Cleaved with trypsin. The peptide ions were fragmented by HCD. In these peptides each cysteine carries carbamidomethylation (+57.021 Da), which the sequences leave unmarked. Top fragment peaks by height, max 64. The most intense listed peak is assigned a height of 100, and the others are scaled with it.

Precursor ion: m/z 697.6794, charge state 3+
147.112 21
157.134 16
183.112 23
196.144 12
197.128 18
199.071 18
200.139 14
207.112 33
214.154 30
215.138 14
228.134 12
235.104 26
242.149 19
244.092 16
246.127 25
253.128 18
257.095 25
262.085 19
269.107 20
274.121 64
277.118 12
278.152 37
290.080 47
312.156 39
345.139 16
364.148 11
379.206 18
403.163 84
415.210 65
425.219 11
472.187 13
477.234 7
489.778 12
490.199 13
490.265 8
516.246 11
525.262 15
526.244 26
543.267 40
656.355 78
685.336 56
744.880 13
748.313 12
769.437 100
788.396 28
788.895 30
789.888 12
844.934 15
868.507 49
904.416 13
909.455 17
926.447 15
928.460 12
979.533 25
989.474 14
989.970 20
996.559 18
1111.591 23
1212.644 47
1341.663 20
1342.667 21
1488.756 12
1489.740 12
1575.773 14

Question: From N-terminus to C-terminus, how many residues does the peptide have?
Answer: Number of residues: 17.

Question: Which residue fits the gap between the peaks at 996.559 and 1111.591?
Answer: Gap 115.032: aspartate (D), residue mass 115.027.

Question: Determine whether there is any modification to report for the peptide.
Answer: No, nothing to report.

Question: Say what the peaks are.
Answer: 147.112 = y1+ | 278.152 = y2+ | 415.210 = y3+ | 543.267 = y4+ | 656.355 = y5+ | 769.437 = y6+ | 868.507 = y7+ | 996.559 = y8+ | 1111.591 = y9+ | 1212.644 = y10+ | 1341.663 = y11+ | 1488.756 = y12+ | 744.880 = y12++ | 1575.773 = y13+ | 788.396 = y13++ | 844.934 = y14++ | 909.455 = y15++ | 989.474 = y16++ | 274.121 = b2+ | 403.163 = b3+ | 516.246 = b4+ | 525.262 = y4-H2O+ | 526.244 = y4-NH3+ | 979.533 = y8-NH3+ | 490.265 = y8-NH3++ | 246.127 = a2+ | 200.139 = int. QV-CO | 214.154 = int. LQ-CO | 228.134 = int. QV | 242.149 = int. LQ | 244.092 = int. DQ | 262.085 = int. CE-CO | 269.107 = int. HM | 277.118 = int. FE | 290.080 = int. CE | 345.139 = int. TDQ | 364.148 = int. SFE | 379.206 = int. LQH | 477.234 = int. ELSF | 788.895 = y13++ isotope | 989.970 = y16++ isotope | 1342.667 = y11+ isotope

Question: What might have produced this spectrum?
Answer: ICELSFETDQVLLQHMK
Match confidence: near certain
Lower-ranked matches: none

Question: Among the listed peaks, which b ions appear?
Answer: b2, b3 and b4.

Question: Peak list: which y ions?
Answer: y1, y2, y3, y4, y5, y6, y7, y8, y9, y10, y11, y12, y13, y14, y15 and y16.

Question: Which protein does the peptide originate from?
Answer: Zinc finger protein 280A (ZNF280A, P59817), residues 368 to 384 (shared; other genes: 1).